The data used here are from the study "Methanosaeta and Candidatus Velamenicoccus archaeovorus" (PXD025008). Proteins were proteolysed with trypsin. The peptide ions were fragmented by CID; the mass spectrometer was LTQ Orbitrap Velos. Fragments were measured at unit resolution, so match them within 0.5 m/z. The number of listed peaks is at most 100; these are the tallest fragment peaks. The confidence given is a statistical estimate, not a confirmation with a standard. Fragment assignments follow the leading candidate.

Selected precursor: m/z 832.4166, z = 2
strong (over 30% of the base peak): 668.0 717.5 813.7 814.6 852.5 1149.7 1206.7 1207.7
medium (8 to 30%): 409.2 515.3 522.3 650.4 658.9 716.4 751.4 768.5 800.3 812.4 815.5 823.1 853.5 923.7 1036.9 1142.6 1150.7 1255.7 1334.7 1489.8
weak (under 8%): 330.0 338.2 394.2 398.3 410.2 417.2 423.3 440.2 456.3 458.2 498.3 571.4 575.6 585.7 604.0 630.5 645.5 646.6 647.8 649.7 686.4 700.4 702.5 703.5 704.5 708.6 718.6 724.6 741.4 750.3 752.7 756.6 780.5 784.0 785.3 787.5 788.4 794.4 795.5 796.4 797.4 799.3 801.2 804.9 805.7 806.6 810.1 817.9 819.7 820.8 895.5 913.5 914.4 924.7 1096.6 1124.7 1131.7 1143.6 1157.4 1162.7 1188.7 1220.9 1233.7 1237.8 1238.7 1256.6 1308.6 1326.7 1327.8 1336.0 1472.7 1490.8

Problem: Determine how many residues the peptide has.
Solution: 15 residues.

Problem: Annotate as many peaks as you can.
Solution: 338.2 y2 +YR, 409.2 y3 +A, 522.3 y4 +I, 650.4 y5 +Q, 751.4 y6 +T, 852.5 y7 +T, 923.7 y8 +A, 1149.7 y10 +PE, 1206.7 y11 +G, 1334.7 y12 +Q, 668.0 y12++, 717.5 y13++ +V, 458.2 b4, 515.3 b5 +G, 741.4 b7 +PE, 812.4 b8 +A, 913.5 b9 +T, 1142.6 b11 +TQ, 1255.7 b12 +I, 1326.7 b13 +A, 1489.8 b14 +Y, 1131.7 y10-H2O, 1188.7 y11-H2O, 658.9 y12-H2O++, 440.2 b4-H2O, 498.3 b5-NH3, 794.4 b8-H2O, 895.5 b9-H2O, 1124.7 b11-H2O, 1308.6 b13-H2O, 1472.7 b14-NH3, 410.2 y3 isotope, 853.5 y7 isotope, 914.4 b9 isotope, 924.7 y8 isotope, 1143.6 b11 isotope, 1150.7 y10 isotope, 1207.7 y11 isotope, 1256.6 b12 isotope, 1327.8 b13 isotope, 1490.8 b14 isotope

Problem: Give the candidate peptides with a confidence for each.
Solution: TEVQGPEATTQIAYR, probability 0.99

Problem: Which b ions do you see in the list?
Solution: b4, b5, b7, b8, b9, b11, b12, b13 and b14.

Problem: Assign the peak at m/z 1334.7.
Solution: The peak at m/z 1334.7 is the ion y12, which here means the last 12 residues (QGPEATTQIAYR), charge 1+.

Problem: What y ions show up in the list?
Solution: y2, y3, y4, y5, y6, y7, y8, y10, y11, y12 and y13.